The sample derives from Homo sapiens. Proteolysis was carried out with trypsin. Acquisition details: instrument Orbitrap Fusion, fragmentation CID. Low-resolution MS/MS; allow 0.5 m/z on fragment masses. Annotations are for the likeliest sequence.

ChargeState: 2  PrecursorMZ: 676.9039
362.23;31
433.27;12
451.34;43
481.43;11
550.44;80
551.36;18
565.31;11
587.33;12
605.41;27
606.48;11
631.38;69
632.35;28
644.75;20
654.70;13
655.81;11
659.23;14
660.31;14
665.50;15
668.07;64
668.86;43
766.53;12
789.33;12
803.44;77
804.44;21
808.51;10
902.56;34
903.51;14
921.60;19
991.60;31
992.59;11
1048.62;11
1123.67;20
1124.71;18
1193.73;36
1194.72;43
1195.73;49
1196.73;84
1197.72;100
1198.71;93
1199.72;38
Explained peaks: y1 +K(tmtpro) 451.34, y2 +V 550.44, y3 +D 665.50, y4 +T 766.53, y6 +PQ 991.60, b1 +(tmtpro)-G 362.23, b3 +PQ 587.33, b5 +TD 803.44, b6 +V 902.56, y1-H2O 433.27, parent-H2O++ 668.07, y2 13C 551.36, b5 13C 804.44, b6 13C 903.51, y6 13C 992.59
Peptide call: (tmtpro)-GPQTDVK(tmtpro), probability 0.95
Mods: a TMTpro tag on the N-terminus and a TMTpro tag on K7; Monoisotopic mass: 1351.7957 Da; Share of listed intensity explained: 37%; Backbone bonds with an ion: 5 of 6; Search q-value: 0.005; Source protein: Protein AHNAK2 (AHNAK2, Q8IVF2); Residues: 1923-1929; Protein's organism: Homo sapiens; Observed mass: 1351.793 Da